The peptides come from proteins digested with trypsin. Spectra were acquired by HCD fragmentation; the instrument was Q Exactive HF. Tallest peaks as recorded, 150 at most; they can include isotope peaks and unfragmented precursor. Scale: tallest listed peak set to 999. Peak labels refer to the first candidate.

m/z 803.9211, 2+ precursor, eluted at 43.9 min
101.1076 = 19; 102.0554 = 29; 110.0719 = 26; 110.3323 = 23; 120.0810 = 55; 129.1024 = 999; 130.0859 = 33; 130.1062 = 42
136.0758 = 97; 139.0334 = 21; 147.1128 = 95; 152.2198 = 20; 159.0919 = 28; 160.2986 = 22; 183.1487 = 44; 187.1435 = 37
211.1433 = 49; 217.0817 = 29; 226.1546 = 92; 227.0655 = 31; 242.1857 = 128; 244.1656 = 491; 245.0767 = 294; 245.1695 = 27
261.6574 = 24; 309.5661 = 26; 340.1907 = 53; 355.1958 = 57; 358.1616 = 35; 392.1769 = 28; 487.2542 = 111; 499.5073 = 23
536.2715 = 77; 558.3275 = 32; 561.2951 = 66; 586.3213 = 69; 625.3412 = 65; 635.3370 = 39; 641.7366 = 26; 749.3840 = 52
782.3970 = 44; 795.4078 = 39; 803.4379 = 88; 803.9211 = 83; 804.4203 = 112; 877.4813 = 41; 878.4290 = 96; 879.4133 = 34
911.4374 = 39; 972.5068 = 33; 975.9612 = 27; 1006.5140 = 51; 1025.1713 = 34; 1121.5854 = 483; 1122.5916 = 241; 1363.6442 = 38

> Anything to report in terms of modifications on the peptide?
No, nothing to report.

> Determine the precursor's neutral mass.
The m/z less the proton mass (1.00728), all multiplied by 2, is 1605.828 Da.

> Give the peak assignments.
y1 +K 147.1128, y2 +P 244.1656, y4 +YE 536.2715, y5 +V 635.3370, y6 +F 782.3970, y7 +E 911.4374, y9 +PL 1121.5854, y9++ 561.2951, y10++ +K 625.3412, b2 +ED 245.0767, b3 +I 358.1616, b8 972.5068, y1-H2O 129.1024, y1-NH3 130.0859, y2-H2O 226.1546, y3-H2O 355.1958, y8-H2O 1006.5140, b2-H2O 227.0655, b6-NH3++ 340.1907, a1 102.0554, a2 217.0817, parent-NH3++ 795.4078, parent++ 803.9211, internal PL-CO 183.1487, internal PL 211.1433, internal IK 242.1857, internal PLEF 487.2542, internal PLEFV 586.3213, internal PLEFVY 749.3840, immonium K 101.1076, immonium F 120.0810, immonium Y 136.0758, y1-H2O isotope 130.1062, y2 isotope 245.1695, parent++ isotope 804.4203, y9 isotope 1122.5916

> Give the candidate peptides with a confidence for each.
EDIKPLEFVYEPK (prob. 0.99)